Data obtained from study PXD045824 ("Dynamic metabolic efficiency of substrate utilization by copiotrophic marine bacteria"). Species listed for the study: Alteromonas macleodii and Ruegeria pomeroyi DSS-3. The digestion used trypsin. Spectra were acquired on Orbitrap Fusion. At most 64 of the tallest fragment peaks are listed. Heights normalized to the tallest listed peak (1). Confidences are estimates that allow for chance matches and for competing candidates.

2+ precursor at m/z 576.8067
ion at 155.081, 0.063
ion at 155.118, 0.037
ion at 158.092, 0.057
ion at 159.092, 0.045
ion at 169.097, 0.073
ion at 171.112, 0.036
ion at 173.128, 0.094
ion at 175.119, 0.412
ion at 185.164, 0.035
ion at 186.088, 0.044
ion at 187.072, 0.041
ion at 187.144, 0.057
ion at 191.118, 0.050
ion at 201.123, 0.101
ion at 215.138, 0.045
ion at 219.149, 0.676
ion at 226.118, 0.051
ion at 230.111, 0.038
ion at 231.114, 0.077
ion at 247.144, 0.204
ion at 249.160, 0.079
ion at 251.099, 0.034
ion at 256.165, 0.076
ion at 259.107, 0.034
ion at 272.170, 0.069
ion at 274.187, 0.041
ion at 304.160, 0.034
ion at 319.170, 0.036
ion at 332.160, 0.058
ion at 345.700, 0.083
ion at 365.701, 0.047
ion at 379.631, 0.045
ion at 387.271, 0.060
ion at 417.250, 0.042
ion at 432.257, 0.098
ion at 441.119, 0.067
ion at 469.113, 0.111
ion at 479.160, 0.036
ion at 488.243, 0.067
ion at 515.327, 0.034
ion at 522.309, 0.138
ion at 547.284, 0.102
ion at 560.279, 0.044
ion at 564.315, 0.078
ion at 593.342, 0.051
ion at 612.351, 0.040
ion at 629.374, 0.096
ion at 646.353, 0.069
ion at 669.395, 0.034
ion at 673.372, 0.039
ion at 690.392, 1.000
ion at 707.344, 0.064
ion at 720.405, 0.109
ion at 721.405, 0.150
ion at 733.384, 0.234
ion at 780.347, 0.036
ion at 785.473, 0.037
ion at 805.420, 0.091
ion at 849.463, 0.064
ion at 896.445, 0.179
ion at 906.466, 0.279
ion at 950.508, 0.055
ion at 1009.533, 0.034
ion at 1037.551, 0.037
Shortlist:
- FVTDPAYLAR [confident]
Modifications: none
Mass error: +1.2 ppm
Bonds covered: 5 of 9
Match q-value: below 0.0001
Protein: Transcriptional regulator, TetR family (SPO0576, Q5LVW9)
Protein positions: 178-187
Precursor neutral mass: 1151.599 Da
Annotated peaks:
ion at 155.081, 0.063 [n/a]
ion at 155.118, 0.037 [n/a]
ion at 158.092, 0.057 [y1-NH3]
ion at 159.092, 0.045 [n/a]
ion at 169.097, 0.073 [PA internal]
ion at 171.112, 0.036 [n/a]
ion at 173.128, 0.094 [VT-CO internal]
ion at 175.119, 0.412 [y1]
ion at 185.164, 0.035 [n/a]
ion at 186.088, 0.044 [n/a]
ion at 187.072, 0.041 [n/a]
ion at 187.144, 0.057 [n/a]
ion at 191.118, 0.050 [n/a]
ion at 201.123, 0.101 [VT internal]
ion at 215.138, 0.045 [n/a]
ion at 219.149, 0.676 [a2]
ion at 226.118, 0.051 [n/a]
ion at 230.111, 0.038 [n/a]
ion at 231.114, 0.077 [n/a]
ion at 247.144, 0.204 [b2]
ion at 249.160, 0.079 [n/a]
ion at 251.099, 0.034 [n/a]
ion at 256.165, 0.076 [n/a]
ion at 259.107, 0.034 [n/a]
ion at 272.170, 0.069 [n/a]
ion at 274.187, 0.041 [n/a]
ion at 304.160, 0.034 [n/a]
ion at 319.170, 0.036 [n/a]
ion at 332.160, 0.058 [PAY internal]
ion at 345.700, 0.083 [y6 2+]
ion at 365.701, 0.047 [n/a]
ion at 379.631, 0.045 [n/a]
ion at 387.271, 0.060 [n/a]
ion at 417.250, 0.042 [n/a]
ion at 432.257, 0.098 [n/a]
ion at 441.119, 0.067 [n/a]
ion at 469.113, 0.111 [n/a]
ion at 479.160, 0.036 [n/a]
ion at 488.243, 0.067 [n/a]
ion at 515.327, 0.034 [n/a]
ion at 522.309, 0.138 [n/a]
ion at 547.284, 0.102 [n/a]
ion at 560.279, 0.044 [n/a]
ion at 564.315, 0.078 [n/a]
ion at 593.342, 0.051 [y5]
ion at 612.351, 0.040 [n/a]
ion at 629.374, 0.096 [n/a]
ion at 646.353, 0.069 [n/a]
ion at 669.395, 0.034 [n/a]
ion at 673.372, 0.039 [y6-NH3]
ion at 690.392, 1.000 [y6]
ion at 707.344, 0.064 [n/a]
ion at 720.405, 0.109 [n/a]
ion at 721.405, 0.150 [n/a]
ion at 733.384, 0.234 [n/a]
ion at 780.347, 0.036 [n/a]
ion at 785.473, 0.037 [n/a]
ion at 805.420, 0.091 [y7]
ion at 849.463, 0.064 [n/a]
ion at 896.445, 0.179 [n/a]
ion at 906.466, 0.279 [y8]
ion at 950.508, 0.055 [n/a]
ion at 1009.533, 0.034 [n/a]
ion at 1037.551, 0.037 [n/a]
Likely interfering peptide: AALYSVDISGR [z=2] - b3 256.165, y3 319.170, y4 432.257, y5 547.284, y6 646.353, y7 733.384, y8 896.445, y9 1009.533